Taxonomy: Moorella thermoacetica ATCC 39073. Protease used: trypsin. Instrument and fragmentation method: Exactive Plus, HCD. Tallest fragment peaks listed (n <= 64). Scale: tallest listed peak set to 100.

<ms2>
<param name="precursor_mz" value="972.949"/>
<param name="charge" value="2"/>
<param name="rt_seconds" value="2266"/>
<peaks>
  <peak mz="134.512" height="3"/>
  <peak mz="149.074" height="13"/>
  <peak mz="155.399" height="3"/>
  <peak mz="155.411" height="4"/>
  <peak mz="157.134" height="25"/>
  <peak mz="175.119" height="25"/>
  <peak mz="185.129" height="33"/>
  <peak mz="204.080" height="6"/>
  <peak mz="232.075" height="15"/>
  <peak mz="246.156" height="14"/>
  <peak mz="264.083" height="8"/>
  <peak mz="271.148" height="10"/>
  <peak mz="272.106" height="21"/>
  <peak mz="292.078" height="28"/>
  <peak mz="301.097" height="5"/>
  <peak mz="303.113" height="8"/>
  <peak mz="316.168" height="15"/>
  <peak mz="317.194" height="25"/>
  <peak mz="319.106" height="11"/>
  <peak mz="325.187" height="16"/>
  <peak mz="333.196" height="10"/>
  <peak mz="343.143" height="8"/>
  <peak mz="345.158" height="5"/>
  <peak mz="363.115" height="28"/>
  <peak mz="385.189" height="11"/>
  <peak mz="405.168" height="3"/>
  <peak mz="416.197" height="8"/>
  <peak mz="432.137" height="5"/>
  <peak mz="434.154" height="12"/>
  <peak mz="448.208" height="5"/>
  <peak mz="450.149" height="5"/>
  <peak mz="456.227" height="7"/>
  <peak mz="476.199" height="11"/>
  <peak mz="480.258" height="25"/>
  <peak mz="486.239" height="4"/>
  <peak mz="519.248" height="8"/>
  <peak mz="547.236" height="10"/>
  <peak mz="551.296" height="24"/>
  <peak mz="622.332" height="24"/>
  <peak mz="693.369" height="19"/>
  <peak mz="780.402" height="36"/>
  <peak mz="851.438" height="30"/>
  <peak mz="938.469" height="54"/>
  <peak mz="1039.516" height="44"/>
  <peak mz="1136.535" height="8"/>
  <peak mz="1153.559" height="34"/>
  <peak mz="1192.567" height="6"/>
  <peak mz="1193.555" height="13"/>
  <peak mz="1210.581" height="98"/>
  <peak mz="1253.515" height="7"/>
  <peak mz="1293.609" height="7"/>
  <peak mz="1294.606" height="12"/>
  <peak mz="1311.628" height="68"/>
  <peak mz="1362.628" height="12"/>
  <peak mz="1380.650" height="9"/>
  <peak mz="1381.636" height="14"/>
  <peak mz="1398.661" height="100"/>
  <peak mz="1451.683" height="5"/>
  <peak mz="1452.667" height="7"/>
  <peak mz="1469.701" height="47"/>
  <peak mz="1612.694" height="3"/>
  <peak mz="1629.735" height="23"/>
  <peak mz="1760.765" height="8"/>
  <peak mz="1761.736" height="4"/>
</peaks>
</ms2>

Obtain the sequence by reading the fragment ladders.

In neutral form, the 2+ precursor at m/z 972.949 has a mass of 1943.883 Da.

We read the y series from the C-terminus, starting from water plus a proton (19.018):
y1 175.119: +156.101 = R
y2 246.156: +71.037 = A
y3 317.194: +71.038 = A
y4 480.258: +163.064 = Y
y5 551.296: +71.038 = A
y6 622.332: +71.036 = A
y7 693.369: +71.037 = A
y8 780.402: +87.033 = S
y9 851.438: +71.036 = A
y10 938.469: +87.031 = S
y11 1039.516: +101.047 = T
y12 1153.559: +114.043 = N
y13 1210.581: +57.022 = G
y14 1311.628: +101.047 = T
y15 1398.661: +87.033 = S
y16 1469.701: +71.040 = A
y17 1629.735: +160.034 = C(+57.02)
y18 1760.765: +131.030 = M
Subtracting the last y ion from MH+: 184.13 = maybe A + L/I; order not shown

b-ion ladder, read starting at the N-terminus, from a single proton (1.007):
b2 185.129: +184.122 = maybe A + L/I; order not shown
b3 316.168: +131.039 = M
b4 476.199: +160.031 = C(+57.02)
b5 547.236: +71.037 = A

Result: <184.122>MC[Carbamidomethyl]ASTGNTSASAAAYAAR, incomplete where a mass is shown.

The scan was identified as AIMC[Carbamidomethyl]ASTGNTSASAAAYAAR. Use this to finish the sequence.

- AI: calculated 184.121, observed 184.122
Its calculated mass is 1943.883 Da, and the precursor gives 1943.883.

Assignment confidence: 99%
Ion assignments:
- y1, 175.12
- y2, 246.16
- y3, 317.19
- y4, 480.26
- y5, 551.30
- y6, 622.33
- y7, 693.37
- y8, 780.40
- y9, 851.44
- y10, 938.47
- y11, 1039.52
- y12, 1153.56
- y13, 1210.58
- y14, 1311.63
- y15, 1398.66
- y16, 1469.70
- y17, 1629.74
- y18, 1760.77
- b2, 185.13
- b3, 316.17
- b4, 476.20
- b5, 547.24
- y12-NH3, 1136.54
- y13-H2O, 1192.57
- y13-NH3, 1193.56
- y14-H2O, 1293.61
- y14-NH3, 1294.61
- y15-H2O, 1380.65
- y15-NH3, 1381.64
- y16-H2O, 1451.68
- y16-NH3, 1452.67
- y17-NH3, 1612.69
- a2, 157.13
- a4, 448.21
- internal C[Carbamidomethyl]A-CO, 204.08
- internal C[Carbamidomethyl]A, 232.08
- internal MC[Carbamidomethyl]-CO, 264.08
- internal MC[Carbamidomethyl], 292.08
- internal C[Carbamidomethyl]AS-H2O, 301.10
- internal C[Carbamidomethyl]AS, 319.11
- internal MC[Carbamidomethyl]A, 363.12
- internal MC[Carbamidomethyl]AS, 450.15